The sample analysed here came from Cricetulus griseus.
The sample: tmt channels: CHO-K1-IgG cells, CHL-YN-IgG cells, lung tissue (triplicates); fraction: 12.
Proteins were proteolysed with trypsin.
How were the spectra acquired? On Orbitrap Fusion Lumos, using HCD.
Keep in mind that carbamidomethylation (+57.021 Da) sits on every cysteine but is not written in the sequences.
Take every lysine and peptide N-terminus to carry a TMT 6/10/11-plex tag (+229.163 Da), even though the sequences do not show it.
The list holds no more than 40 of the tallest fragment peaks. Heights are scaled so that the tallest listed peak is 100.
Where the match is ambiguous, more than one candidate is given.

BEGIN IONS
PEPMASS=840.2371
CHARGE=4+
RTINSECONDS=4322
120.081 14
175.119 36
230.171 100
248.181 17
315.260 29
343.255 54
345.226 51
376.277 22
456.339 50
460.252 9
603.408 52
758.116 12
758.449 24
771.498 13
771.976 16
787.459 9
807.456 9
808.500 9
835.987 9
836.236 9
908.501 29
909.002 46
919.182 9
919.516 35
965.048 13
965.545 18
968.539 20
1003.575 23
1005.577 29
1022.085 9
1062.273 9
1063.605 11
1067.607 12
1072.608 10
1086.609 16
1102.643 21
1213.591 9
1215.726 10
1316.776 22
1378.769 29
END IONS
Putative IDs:
  IIFPAAEDKEQDLITIVGKEDAVR - almost certain, 99%
Modifications: only the fixed ones
Bonds covered: 14 of 23
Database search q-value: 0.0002
Source protein: Vigilin (Hdlbp, G3H4V0)
Measured neutral mass: 3356.919 Da
Fragment annotation:
- 230.171: whole tag
- 343.255: b(1)
- 603.408: b(3)
- 345.226: y(3)
- 456.339: b(2)
- 909.002: b(12)(2+) M+1
- 175.119: y(1)
- 315.260: a(1)
- 908.501: b(12)(2+)
- 758.449: y(16)(3+) M+1
- 1003.575: y(7)
- 1316.776: y(10)
- 1102.643: y(8)
- 965.545: b(13)(2+) M+1
- 1086.609: b(8)
- 771.976: y(12)(2+)
- 120.081: imm F
- 771.498: b(5)
- 965.048: b(13)(2+)
- 758.116: y(16)(3+)
- 1215.726: y(9)
- 919.182: y(21)(3+)
- 460.252: y(4)
- 835.987: prec-NH3(4+)
- 836.236: prec-NH3(4+) M+1